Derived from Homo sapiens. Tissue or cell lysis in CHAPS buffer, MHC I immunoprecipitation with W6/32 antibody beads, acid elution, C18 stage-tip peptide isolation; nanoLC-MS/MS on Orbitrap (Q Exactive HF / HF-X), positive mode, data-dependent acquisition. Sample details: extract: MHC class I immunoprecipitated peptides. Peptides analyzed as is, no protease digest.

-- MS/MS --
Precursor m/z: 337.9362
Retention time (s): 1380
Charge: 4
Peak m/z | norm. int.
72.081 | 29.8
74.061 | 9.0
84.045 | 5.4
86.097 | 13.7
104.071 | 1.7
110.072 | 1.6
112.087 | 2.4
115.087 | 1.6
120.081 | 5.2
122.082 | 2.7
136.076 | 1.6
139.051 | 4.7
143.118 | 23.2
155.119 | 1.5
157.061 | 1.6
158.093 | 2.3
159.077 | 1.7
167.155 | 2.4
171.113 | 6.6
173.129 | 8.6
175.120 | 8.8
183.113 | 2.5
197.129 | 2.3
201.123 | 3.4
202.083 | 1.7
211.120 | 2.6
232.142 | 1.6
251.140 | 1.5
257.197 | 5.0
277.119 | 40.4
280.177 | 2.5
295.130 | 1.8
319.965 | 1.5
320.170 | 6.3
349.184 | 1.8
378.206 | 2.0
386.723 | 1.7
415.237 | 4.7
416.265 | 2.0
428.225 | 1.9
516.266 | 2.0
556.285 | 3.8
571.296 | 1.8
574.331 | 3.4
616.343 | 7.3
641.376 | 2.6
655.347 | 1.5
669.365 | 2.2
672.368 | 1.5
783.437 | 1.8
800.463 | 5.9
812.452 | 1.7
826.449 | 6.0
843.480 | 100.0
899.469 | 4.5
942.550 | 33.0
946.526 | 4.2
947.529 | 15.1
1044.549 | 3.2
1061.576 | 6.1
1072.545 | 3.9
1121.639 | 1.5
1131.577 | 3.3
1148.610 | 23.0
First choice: TVSNFKRFHGR [high, 99%]
Calculated mass: 1347.7160 Da
Share of listed intensity explained: 30%
Bonds covered: 8 of 10
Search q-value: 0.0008
Taxon: Homo sapiens
Neutral mass: 1347.716 Da
Order not shown by the fragments: T1-V2, F8-H9
What each peak is:
Imm-V 72.081
a1 74.061
Imm-H 110.072
Imm-R-NH3 112.087
Imm-F 120.081
y1-NH3 158.093
a2 173.129
y1 175.120
b2-H2O 183.113
b2 201.123
y2 232.142
y4 516.266
y5-NH3 655.347
y5 672.368
y6-NH3 783.437
y6 800.463
y7 947.529
y8-NH3 1044.549
y8 1061.576
y9-NH3 1131.577
y9 1148.610